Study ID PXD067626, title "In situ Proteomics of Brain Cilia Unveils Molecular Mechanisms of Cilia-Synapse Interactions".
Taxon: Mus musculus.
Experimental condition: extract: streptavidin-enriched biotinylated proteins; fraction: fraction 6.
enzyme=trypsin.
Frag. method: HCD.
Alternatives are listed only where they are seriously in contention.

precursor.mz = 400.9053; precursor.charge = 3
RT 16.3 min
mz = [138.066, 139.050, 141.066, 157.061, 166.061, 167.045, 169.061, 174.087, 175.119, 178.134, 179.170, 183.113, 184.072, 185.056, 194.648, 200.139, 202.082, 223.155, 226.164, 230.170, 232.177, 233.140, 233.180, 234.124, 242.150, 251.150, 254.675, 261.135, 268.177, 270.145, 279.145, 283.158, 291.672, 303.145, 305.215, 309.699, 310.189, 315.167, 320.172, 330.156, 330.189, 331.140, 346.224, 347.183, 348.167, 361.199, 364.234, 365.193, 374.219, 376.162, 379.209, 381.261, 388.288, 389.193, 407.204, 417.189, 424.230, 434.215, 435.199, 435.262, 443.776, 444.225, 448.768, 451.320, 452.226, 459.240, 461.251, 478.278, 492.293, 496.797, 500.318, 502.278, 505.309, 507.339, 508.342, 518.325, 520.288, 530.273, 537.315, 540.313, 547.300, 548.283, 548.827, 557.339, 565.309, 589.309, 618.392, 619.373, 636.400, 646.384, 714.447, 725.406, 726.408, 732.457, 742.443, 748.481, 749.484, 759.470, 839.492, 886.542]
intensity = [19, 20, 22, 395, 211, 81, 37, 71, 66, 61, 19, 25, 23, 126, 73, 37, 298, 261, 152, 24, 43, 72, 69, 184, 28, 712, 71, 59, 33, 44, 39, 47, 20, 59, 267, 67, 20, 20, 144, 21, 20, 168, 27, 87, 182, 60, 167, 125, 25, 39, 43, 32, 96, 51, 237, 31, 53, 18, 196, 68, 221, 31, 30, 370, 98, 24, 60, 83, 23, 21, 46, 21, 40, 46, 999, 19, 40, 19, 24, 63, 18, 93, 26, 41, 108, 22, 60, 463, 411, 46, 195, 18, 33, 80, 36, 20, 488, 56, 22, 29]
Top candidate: SNIHLQGK(+304.21) (secure)
Mods: a TMTpro tag on K8
Chemical formula: C46[13C]7H90N14[15N]2O15
Calculated monoisotopic mass: 1199.6947 Da
Error: -0.5 ppm
Cleavages seen: 7 of 7
Species: Mus musculus
Measured neutral mass: 1199.694 Da
Peak identities: y(2) (508.342), int. IH (251.150), y(4) (749.484), y(3)-17 (619.373), y(3) (636.400), y(1) (451.320), b(2) (202.082), cleaved tag (305.215), int. IH-28 (223.155), y(5)(2+) (443.776), b(4)-17 (435.199), int. IHL (364.234), y(1)(2+) (226.164), b(2)-17 (185.056), int. NIH (365.193), b(5) (565.309), b(4) (452.226), b(5)-17 (548.283), int. NIHL (478.278), y(4)-17 (732.457), a(2) (174.087), y(2)(2+) (254.675), y(5)-17(2+) (435.262), y(3)-18 (618.392), a(4) (424.230), b(5)(2+) (283.158), y(6)(2+) (500.318), int. HLQ (379.209), y(7)(2+) (557.339), y(5) (886.542), int. LQ (242.150), y(7)-17(2+) (548.827), a(5) (537.315), int. IHLQ (492.293), b(2)-18 (184.072), y(3)-17(2+) (310.189), b(3) (315.167), b(4)-18 (434.215), b(5)-18 (547.300)